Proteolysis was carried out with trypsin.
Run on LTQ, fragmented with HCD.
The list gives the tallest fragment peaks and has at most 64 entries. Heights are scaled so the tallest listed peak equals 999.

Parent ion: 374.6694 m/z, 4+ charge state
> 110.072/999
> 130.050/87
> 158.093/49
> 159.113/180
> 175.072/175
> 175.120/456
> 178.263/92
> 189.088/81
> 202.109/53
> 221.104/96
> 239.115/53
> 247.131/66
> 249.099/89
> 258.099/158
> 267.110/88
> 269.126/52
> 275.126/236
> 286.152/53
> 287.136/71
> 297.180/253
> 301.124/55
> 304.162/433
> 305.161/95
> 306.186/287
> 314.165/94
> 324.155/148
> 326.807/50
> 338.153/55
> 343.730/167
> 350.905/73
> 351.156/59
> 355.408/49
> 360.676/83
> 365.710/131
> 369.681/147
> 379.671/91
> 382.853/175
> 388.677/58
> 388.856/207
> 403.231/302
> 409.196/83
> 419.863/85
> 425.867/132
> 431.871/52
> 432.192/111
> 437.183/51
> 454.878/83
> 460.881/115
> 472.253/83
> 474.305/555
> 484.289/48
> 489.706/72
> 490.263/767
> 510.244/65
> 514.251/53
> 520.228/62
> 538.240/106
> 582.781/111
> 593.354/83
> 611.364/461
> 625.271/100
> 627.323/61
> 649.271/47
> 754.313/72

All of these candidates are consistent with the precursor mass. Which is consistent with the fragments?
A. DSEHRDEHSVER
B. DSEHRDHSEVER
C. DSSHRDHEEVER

Candidate A.

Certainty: confident
Fragment ions: imm H = 110.072; y4 = 490.263; y1 = 175.120; y2 = 304.162; y3 = 403.231; y9+++ = 388.856; a2 = 175.072; y10++++ = 324.155; y6-H2O++ = 369.681; y11+++ = 460.881; y9++ = 582.781; int(EHRD) = 538.240; b5 = 625.271; y5-H2O++ = 305.161; y5++ = 314.165; int(EH-H2O) = 249.099; int(EH) = 267.110; int(HRD) = 409.196; y4-H2O = 472.253; y2-NH3 = 287.136; int(SEHR) = 510.244; y5 = 627.323; y2-H2O = 286.152; y8++ = 514.251; int(EH-CO) = 239.115; y10+++ = 431.871; y1-NH3 = 158.093